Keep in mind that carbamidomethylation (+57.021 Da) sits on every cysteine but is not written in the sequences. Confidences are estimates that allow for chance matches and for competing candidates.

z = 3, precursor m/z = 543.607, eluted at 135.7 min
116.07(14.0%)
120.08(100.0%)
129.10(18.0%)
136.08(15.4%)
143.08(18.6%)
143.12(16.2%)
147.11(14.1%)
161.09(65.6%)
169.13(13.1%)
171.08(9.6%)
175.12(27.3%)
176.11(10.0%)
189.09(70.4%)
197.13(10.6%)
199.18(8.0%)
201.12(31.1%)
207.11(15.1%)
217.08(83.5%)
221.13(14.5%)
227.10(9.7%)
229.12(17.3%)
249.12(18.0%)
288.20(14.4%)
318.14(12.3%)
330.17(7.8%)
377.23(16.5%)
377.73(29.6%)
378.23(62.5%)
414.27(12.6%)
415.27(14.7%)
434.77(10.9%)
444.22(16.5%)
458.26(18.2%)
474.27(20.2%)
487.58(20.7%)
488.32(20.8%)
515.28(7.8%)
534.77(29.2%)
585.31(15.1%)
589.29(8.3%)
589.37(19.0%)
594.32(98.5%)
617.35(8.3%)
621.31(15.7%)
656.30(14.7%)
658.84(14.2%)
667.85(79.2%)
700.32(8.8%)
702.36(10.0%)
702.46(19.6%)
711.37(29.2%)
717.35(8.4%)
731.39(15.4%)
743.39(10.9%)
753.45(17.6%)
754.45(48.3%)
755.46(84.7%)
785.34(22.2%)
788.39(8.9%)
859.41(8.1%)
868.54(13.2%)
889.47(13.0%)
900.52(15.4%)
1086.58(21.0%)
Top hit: RGETPDELNLEDLK - very likely
Modifications: none | Matched intensity: 7% | Bonds covered: 6 of 13 | Order taken from the database: R1-T4, P5-D6, L10-L13
Peak annotations:
- y1, 147.11
- y5, 617.35
- y6, 731.39
- b4, 444.22
- b6, 656.30
- b7, 785.34
- y1-H2O, 129.10

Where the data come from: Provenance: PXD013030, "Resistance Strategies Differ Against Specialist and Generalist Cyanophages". Sample details: organism: Synechococcus; treatment: uninfected. The sample was digested using trypsin. The measurements used Q Exactive as the mass spectrometer and HCD for fragmentation.